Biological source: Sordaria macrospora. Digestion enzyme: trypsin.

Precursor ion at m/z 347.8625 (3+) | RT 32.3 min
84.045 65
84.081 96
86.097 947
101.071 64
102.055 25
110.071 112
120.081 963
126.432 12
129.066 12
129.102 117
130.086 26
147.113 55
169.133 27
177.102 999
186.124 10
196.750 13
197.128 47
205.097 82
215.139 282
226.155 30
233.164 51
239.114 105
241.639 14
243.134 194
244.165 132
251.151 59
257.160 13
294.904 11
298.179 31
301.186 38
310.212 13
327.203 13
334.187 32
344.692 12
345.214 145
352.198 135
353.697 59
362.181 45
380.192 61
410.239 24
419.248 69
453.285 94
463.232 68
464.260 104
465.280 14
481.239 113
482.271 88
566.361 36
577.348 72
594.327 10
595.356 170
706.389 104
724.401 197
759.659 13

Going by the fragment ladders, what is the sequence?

The precursor's neutral mass is 1040.566 Da, given m/z 347.8625 and charge 3+.

With water plus a proton (19.018) as the starting point, the y ladder from the C-terminus reads:
y1 147.113: +128.095 = K
y2 244.165: +97.052 = P
y3 345.214: +101.049 = T
y4 482.271: +137.057 = H
y5 595.356: +113.085 = L/I
y6 724.401: +129.045 = E
Last y ion to MH+: 317.17 = an unassigned stretch

These singly charged ions give only part of the sequence: {317.17}ELHTPK. L stands for leucine or isoleucine, which have the same mass.

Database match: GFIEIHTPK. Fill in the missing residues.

317.17 Da is GFI, whose residues add up to 317.174.
Total: 1040.565 Da calculated, 1040.566 Da from the precursor.

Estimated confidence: very high
Labelled peaks:
* 177.102 = a_2
* 120.081 = immonium F
* 86.097 = immonium L/I
* 215.139 = int IE-CO
* 724.401 = y_6
* 243.134 = int IE
* 595.356 = y_5
* 345.214 = y_3
* 352.198 = int IHT
* 244.165 = y_2
* 129.102 = y_1-H2O
* 481.239 = int EIHT
* 110.071 = immonium H
* 239.114 = int HT
* 464.260 = y_4-H2O
* 706.389 = y_6-H2O
* 84.081 = immonium K-NH3
* 482.271 = y_4
* 205.097 = b_2
* 577.348 = y_5-H2O
* 419.248 = y_7²⁺
* 84.045 = immonium E-H2O
* 380.192 = int EIH
* 353.697 = y_6-H2O²⁺
* 251.151 = int IH
* 147.113 = y_1
* 362.181 = int EIH-H2O
* 334.187 = int IHT-H2O
* 298.179 = y_5²⁺
* 226.155 = y_2-H2O
* 130.086 = y_1-NH3
* 102.055 = immonium E
* 410.239 = y_7-H2O²⁺
* 241.639 = y_4²⁺
* 327.203 = y_3-H2O